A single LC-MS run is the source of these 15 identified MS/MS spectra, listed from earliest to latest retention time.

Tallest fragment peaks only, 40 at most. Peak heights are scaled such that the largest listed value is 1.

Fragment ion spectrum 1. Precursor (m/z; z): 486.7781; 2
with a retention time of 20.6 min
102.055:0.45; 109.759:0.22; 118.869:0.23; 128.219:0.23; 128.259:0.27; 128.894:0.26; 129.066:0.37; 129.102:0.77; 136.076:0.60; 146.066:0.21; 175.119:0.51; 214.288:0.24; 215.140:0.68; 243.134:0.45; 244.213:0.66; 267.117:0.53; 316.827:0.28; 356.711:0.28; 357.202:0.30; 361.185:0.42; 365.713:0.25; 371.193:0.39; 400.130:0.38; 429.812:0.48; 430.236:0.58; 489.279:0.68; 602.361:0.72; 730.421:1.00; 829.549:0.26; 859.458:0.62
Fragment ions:
175.119	y1 +R
361.185	y3 +GE
489.279	y4 +K
602.361	y5 +I
730.421	y6 +Q
365.713	y6^2
859.458	y7 +E
430.236	y7^2
243.134	b2 +IE
371.193	b3 +Q
356.711	y6-18^2
357.202	y6-17^2
215.140	a2
102.055	E immonium
Putative IDs:
#1 IEQIKGER, confident

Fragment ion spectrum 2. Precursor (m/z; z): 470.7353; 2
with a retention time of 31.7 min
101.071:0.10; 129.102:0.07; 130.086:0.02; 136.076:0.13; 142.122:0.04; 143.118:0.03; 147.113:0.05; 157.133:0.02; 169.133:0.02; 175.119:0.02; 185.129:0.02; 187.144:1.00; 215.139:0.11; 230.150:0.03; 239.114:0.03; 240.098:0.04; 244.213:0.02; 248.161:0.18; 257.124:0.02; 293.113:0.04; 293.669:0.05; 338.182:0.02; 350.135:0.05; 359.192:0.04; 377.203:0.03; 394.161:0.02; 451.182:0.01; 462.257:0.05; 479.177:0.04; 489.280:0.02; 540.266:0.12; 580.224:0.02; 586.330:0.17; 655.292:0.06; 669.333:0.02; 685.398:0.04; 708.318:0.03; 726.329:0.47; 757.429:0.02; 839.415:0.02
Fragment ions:
147.113	y1 +K
248.161	y2 +T
377.203	y3 +E
540.266	y4 +Y
655.292	y5 +D
726.329	y6 +A
839.415	y7 +I
215.139	b2 +TI
129.102	y1-18
130.086	y1-17
230.150	y2-18
359.192	y3-18
708.318	y6-18
187.144	a2
157.133	internal-IA-28
185.129	internal-IA
293.113	internal-YE
350.135	internal-ADY
394.161	internal-YET
479.177	internal-ADYE
136.076	Y immonium
Putative IDs:
#1 TIADYETK, confident

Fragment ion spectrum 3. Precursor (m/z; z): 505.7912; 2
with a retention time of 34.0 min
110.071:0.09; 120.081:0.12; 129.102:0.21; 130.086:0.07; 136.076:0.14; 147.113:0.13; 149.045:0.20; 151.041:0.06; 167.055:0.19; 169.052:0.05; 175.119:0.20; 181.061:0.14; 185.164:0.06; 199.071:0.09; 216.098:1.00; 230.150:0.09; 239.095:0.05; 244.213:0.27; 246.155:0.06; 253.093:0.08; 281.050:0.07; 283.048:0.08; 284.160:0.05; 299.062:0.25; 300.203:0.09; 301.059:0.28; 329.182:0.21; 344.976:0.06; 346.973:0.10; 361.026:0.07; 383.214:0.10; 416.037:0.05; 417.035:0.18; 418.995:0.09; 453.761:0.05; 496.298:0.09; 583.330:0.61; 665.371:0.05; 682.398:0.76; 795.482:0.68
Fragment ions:
175.119	y1 +R
246.155	y2 +A
383.214	y3 +H
496.298	y4 +L
583.330	y5 +S
682.398	y6 +V
795.482	y7 +I
216.098	b2 +SQ
329.182	b3 +I
665.371	y6-17
453.761	y8-17^2
199.071	b2-17
110.071	H immonium
Putative IDs:
#1 SQIVSLHAR, confident

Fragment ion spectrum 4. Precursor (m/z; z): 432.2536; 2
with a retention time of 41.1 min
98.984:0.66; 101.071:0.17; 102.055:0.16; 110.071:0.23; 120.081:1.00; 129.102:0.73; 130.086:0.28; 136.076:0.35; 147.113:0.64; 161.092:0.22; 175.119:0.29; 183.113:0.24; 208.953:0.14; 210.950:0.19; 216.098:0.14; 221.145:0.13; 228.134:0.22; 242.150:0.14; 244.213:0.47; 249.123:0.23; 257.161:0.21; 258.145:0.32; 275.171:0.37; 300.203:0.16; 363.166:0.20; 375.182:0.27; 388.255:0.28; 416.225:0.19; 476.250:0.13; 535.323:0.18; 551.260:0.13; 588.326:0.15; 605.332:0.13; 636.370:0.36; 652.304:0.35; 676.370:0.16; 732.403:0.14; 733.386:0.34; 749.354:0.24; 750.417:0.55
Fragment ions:
147.113	y1 +K
275.171	y2 +Q
388.255	y3 +I
535.323	y4 +F
636.370	y5 +T
750.417	y6 +N
228.134	b2 +IN
476.250	b4 +TF
129.102	y1-18
130.086	y1-17
257.161	y2-18
258.145	y2-17
732.403	y6-18
733.386	y6-17
216.098	internal-NT
242.150	internal-IQ
249.123	internal-TF
363.166	internal-NTF
101.071	Q immonium
120.081	F immonium
Putative IDs:
#1 INTFIQK, confident

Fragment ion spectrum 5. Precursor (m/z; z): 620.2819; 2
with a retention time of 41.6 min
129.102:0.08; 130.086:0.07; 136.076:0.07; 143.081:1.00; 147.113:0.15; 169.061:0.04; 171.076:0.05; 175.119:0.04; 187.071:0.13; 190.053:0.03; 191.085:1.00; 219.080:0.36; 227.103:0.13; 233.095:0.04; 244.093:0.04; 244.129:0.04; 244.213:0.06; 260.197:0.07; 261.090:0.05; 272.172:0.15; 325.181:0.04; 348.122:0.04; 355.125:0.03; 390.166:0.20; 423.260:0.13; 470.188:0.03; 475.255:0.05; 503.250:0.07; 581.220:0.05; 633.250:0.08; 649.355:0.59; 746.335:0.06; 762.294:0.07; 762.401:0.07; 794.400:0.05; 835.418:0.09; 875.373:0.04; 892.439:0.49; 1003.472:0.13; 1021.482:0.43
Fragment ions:
147.113	y1 +K
260.197	y2 +I
423.260	y3 +Y
649.355	y5 +PE
325.181	y5^2
835.418	y7 +GE
892.439	y8 +G
1021.482	y9 +E
219.080	b2 +SM
348.122	b3 +E
129.102	y1-18
130.086	y1-17
1003.472	y9-18
191.085	a2
169.061	internal-EG-18
187.071	internal-EG
227.103	internal-EP
233.095	internal-ME-28
244.093	internal-EGG
261.090	internal-ME
390.166	internal-PEY
503.250	internal-PEYI
136.076	Y immonium
Putative IDs:
#1 SMEGGEPEYIK, confident

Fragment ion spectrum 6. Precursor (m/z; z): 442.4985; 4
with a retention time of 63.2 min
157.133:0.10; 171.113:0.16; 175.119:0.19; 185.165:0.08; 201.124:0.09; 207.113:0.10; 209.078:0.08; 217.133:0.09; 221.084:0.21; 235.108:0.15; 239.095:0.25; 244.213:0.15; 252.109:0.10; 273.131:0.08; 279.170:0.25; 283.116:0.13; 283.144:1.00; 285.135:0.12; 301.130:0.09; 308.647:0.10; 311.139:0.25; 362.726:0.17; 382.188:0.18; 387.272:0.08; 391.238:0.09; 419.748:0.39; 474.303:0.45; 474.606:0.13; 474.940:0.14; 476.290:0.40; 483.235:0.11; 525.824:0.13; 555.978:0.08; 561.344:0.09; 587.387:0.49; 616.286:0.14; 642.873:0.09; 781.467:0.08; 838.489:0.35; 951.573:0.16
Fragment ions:
175.119	y1 +R
387.272	y3 +LV
474.303	y4 +S
587.387	y5 +L
362.726	y6^2 +H
781.467	y7 +G
391.238	y7^2
838.489	y8 +G
419.748	y8^2
951.573	y9 +L
476.290	y9^2
525.824	y10^2 +V
561.344	y11^2 +A
642.873	y12^2 +Y
474.606	y13^3 +H
555.978	y15^3 +PF
483.235	b4
171.113	a2
201.124	internal-LS
207.113	internal-YA-28
235.108	internal-YA
252.109	internal-GGH
285.135	internal-FH
301.130	internal-HY
382.188	internal-PFH
616.286	internal-PFHYA
474.940	y13^3 iso1
Putative IDs:
#1 TPFHYAVLGGHLSLVR, confident

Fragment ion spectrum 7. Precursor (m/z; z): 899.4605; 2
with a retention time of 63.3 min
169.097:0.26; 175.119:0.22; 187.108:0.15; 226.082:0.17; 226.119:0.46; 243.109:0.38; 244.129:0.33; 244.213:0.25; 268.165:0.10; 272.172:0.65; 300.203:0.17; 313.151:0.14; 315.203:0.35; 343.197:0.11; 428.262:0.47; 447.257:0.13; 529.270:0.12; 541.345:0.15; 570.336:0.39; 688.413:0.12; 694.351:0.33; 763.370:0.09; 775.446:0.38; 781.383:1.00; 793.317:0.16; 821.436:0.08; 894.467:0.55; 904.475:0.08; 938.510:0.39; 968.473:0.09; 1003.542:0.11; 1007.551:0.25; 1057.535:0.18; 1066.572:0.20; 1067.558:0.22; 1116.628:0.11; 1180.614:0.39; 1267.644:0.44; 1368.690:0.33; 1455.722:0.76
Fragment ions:
175.119	y1 +R
272.172	y2 +P
428.262	y4 +GV
541.345	y5 +I
688.413	y6 +F
775.446	y7 +S
938.510	y8 +Y
1066.572	y9 +Q
1180.614	y10 +N
1267.644	y11 +S
1368.690	y12 +T
1455.722	y13 +S
187.108	b2 +VS
244.129	b3 +G
343.197	b4 +V
169.097	b2-18
226.119	b3-18
315.203	a4
243.109	internal-NQ
Putative IDs:
#1 VSGVSTSNQYSFIGVPR, confident

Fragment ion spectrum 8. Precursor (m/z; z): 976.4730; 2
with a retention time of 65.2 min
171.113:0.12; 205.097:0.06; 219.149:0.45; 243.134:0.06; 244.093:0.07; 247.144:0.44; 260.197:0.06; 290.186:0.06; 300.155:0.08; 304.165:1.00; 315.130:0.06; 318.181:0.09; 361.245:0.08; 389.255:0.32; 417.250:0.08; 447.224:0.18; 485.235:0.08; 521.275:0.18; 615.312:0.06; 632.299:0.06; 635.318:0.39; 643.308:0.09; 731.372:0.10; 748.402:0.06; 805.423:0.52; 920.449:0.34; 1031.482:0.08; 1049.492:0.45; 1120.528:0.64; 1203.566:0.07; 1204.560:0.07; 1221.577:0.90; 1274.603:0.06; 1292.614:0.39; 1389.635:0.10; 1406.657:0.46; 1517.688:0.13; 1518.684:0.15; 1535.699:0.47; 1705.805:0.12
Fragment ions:
260.197	y2 +IK
361.245	y3 +T
521.275	y4 +C(+57.02)
635.318	y5 +N
748.402	y6 +I
805.423	y7 +G
920.449	y8 +D
1049.492	y9 +E
1120.528	y10 +A
1221.577	y11 +T
1292.614	y12 +A
1406.657	y13 +N
1535.699	y14 +E
1705.805	y16 +GI
247.144	b2 +VF
304.165	b3 +G
417.250	b4 +I
731.372	b7 +ENA
1031.482	y9-18
1203.566	y11-18
1274.603	y12-18
1389.635	y13-17
1517.688	y14-18
1518.684	y14-17
643.308	b6-17
219.149	a2
389.255	a4
171.113	internal-GI
205.097	internal-FG
243.134	internal-IE
244.093	internal-EN
300.155	internal-GIE
315.130	internal-ENA
318.181	internal-FGI
447.224	internal-FGIE
1204.560	y11-18 iso1
Putative IDs:
#1 VFGIENATAEDGINC(+57.02)TIK, confident

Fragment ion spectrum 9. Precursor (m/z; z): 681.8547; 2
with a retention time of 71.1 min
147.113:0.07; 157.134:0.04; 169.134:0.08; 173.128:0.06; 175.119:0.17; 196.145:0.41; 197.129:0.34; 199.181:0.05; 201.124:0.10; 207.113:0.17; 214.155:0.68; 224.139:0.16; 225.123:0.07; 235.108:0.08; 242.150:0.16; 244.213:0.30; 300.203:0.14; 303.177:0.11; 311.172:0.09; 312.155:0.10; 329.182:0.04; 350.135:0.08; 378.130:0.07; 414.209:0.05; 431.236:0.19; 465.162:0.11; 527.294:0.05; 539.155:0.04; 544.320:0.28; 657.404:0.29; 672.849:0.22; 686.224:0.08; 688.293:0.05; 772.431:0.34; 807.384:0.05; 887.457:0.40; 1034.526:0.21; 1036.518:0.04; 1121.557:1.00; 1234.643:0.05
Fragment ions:
175.119	y1 +R
303.177	y2 +Q
431.236	y3 +Q
544.320	y4 +L
657.404	y5 +I
772.431	y6 +D
887.457	y7 +D
1034.526	y8 +F
1121.557	y9 +S
1234.643	y10 +I
242.150	b2 +QI
329.182	b3 +S
414.209	y3-17
527.294	y4-17
224.139	b2-18
225.123	b2-17
311.172	b3-18
312.155	b3-17
688.293	b6-18
214.155	a2
672.849	p-18^2
173.128	internal-IS-28
201.124	internal-IS
207.113	internal-SF-28
235.108	internal-SF
350.135	internal-SFD
378.130	internal-FDD
465.162	internal-SFDD
Putative IDs:
#1 QISFDDILQQR, confident

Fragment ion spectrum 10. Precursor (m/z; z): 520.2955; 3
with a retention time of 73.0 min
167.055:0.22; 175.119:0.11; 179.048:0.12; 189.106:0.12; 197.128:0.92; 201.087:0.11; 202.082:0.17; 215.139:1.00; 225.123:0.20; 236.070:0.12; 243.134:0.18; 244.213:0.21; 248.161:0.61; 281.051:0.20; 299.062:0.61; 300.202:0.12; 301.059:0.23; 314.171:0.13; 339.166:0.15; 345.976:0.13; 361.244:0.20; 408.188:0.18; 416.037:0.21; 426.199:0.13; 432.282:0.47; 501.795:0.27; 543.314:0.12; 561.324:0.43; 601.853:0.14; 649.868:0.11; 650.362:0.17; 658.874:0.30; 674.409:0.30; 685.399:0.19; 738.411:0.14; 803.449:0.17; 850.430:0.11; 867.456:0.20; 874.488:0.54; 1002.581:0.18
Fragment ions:
248.161	y2 +TK
361.244	y3 +L
432.282	y4 +A
561.324	y5 +E
674.409	y6 +L
803.449	y7 +E
874.488	y8 +A
1002.581	y9 +K
501.795	y9^2
601.853	y11^2 +SL
658.874	y12^2 +N
243.134	b2 +EL
543.314	y5-18
649.868	y12-18^2
650.362	y12-17^2
225.123	b2-18
339.166	b3-18
426.199	b4-18
738.411	b7-18
867.456	b8-18
215.139	a2
201.087	internal-AE
202.082	internal-NS
314.171	internal-AEL
Putative IDs:
#1 ELNSLKAELEALTK, confident

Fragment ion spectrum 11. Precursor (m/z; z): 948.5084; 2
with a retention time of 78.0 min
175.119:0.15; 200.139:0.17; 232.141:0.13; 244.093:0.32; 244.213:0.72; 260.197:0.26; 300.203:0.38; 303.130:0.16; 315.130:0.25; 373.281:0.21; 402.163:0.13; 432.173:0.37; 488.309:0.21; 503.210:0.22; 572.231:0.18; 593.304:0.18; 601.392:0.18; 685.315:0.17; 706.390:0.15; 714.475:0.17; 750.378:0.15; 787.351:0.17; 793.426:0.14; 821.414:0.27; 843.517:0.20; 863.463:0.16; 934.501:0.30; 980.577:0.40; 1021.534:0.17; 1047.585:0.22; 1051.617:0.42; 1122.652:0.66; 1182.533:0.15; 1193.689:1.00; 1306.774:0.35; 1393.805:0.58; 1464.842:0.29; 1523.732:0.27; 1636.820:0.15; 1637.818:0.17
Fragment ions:
260.197	y2 +IK
373.281	y3 +L
488.309	y4 +D
601.392	y5 +I
714.475	y6 +I
843.517	y7 +E
980.577	y8 +H
1051.617	y9 +A
1122.652	y10 +A
1193.689	y11 +A
1306.774	y12 +I
1393.805	y13 +S
1464.842	y14 +A
303.130	b3 +TSN
432.173	b4 +E
503.210	b5 +A
1182.533	b12
1523.732	b15 +IID
1636.820	b16 +L
572.231	b6-18
685.315	b7-18
244.093	internal-NE
315.130	internal-NEA
402.163	internal-SNEA
1637.818	b16 iso1
Putative IDs:
#1 TSNEASIAAAHEIIDLIK, confident

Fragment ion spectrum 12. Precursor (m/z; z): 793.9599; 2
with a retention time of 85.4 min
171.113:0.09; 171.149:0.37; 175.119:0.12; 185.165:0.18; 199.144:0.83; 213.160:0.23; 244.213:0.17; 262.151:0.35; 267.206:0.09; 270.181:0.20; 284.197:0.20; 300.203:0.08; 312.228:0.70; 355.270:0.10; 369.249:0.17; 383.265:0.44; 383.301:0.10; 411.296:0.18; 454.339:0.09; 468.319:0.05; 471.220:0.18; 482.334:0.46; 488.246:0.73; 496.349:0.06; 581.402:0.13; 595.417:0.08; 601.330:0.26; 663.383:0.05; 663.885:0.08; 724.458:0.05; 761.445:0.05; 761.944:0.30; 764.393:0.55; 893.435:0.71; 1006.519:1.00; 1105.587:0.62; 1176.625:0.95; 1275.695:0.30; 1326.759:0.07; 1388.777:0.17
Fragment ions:
175.119	y1 +R
262.151	y2 +S
488.246	y4 +PE
601.330	y5 +I
764.393	y6 +Y
893.435	y7 +E
1006.519	y8 +L
1105.587	y9 +V
1176.625	y10 +A
1275.695	y11 +V
1388.777	y12 +L
199.144	b2 +VV
312.228	b3 +L
411.296	b4 +V
482.334	b5 +A
581.402	b6 +V
471.220	y4-17
171.149	a2
383.301	a4
454.339	a5
171.113	internal-VA
185.165	internal-VL-28
213.160	internal-VL
270.181	internal-VAV
284.197	internal-LVA
383.265	internal-VLVA
Putative IDs:
#1 VVLVAVLEYIPESR, confident

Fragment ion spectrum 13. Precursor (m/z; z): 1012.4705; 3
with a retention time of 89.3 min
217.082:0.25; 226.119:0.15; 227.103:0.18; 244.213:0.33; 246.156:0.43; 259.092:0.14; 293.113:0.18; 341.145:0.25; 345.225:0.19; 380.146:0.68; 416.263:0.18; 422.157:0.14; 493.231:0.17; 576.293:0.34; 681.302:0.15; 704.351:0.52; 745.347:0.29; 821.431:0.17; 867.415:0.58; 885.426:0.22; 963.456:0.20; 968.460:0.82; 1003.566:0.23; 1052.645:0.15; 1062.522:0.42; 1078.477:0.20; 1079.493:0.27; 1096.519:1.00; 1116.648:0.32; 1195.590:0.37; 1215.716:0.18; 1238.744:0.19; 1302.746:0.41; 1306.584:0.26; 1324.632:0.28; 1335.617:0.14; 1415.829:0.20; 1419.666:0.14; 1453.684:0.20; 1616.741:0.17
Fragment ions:
246.156	y2 +AR
345.225	y3 +V
416.263	y4 +A
576.293	y5 +C(+57.02)
704.351	y6 +Q
867.415	y7 +Y
968.460	y8 +T
1096.519	y9 +Q
1195.590	y10 +V
1324.632	y11 +E
1453.684	y12 +E
1616.741	y13 +Y
217.082	b2 +TD
380.146	b3 +Y
493.231	b4 +I
1078.477	b10
1306.584	b12 +LD
1419.666	b13 +L
1079.493	y9-17
259.092	internal-EE
293.113	internal-YE
422.157	internal-YEE
Putative IDs:
#1 TDYIADGNDILDLYEEVQTYQC(+57.02)AVAR, confident

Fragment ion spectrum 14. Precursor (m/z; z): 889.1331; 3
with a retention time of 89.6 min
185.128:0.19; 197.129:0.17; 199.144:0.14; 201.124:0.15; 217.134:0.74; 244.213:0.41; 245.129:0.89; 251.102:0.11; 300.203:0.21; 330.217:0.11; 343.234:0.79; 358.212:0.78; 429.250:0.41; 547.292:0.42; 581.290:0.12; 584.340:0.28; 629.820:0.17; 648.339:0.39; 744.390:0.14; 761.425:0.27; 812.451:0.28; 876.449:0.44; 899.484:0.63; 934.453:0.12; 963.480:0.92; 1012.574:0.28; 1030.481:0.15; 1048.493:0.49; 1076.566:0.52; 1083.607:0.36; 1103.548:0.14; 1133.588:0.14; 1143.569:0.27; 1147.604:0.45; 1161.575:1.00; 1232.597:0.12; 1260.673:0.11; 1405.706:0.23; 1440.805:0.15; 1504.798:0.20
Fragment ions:
343.234	y3 +PVK
547.292	y5 +GM(+15.99)
648.339	y6 +T
761.425	y7 +L
876.449	y8 +D
963.480	y9 +S
1076.566	y10 +L
1147.604	y11 +A
1504.798	y14 +PFL
199.144	b2 +VV
934.453	b9
1048.493	b11 +GG
1161.575	b12 +I
1405.706	b14 +PF
584.340	y6-64
744.390	y7-17
812.451	y8-64
899.484	y9-64
1012.574	y10-64
1083.607	y11-64
1440.805	y14-64
1030.481	b11-18
1143.569	b12-18
1133.588	a12
185.128	internal-LA
197.129	internal-PV
201.124	internal-LS
217.134	internal-PF-28
245.129	internal-PF
251.102	internal-SY
358.212	internal-IPF
429.250	internal-PFLA
Putative IDs:
#1 VVGSYGEIEGGIPFLALSDLTGM(+15.99)PVK, confident

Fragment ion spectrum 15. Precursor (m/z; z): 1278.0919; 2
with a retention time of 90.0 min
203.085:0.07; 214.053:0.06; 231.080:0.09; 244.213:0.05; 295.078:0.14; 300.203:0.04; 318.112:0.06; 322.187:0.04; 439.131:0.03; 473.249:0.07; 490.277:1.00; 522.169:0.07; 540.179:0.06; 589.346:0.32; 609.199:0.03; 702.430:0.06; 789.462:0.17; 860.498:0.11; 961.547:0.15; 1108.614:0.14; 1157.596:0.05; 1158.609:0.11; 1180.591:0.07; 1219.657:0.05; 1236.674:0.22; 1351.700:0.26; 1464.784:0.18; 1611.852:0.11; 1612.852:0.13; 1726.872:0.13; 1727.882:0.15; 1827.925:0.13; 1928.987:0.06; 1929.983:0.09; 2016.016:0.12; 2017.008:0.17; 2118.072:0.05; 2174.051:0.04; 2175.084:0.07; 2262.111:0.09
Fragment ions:
322.187	y2 +FR
490.277	y4 +PA
589.346	y5 +V
702.430	y6 +I
789.462	y7 +S
860.498	y8 +A
961.547	y9 +T
1108.614	y10 +F
1236.674	y11 +Q
1351.700	y12 +D
1464.784	y13 +L
1611.852	y14 +F
1726.872	y15 +D
1827.925	y16 +T
1928.987	y17 +T
2016.016	y18 +S
295.078	b2 +M(+15.99)M(+15.99)
439.131	b4 +SG
540.179	b5 +T
473.249	y4-17
1219.657	y11-17
231.080	b2-64
318.112	b3-64
522.169	b5-18
609.199	b6-18
1612.852	y14 iso1
1727.882	y15 iso1
1929.983	y17 iso1
2017.008	y18 iso1
Putative IDs:
#1 M(+15.99)M(+15.99)SGTSTTDFLDQFTASIVPAFR, confident

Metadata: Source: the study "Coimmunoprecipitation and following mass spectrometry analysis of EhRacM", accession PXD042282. Source species: Entamoeba histolytica HM-1:IMSS. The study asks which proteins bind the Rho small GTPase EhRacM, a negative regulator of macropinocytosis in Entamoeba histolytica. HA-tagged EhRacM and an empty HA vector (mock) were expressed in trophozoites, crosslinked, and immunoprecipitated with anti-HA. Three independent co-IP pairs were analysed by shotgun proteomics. Proteolysis: trypsin. The experiment used Orbitrap Fusion Lumos as its mass spectrometer.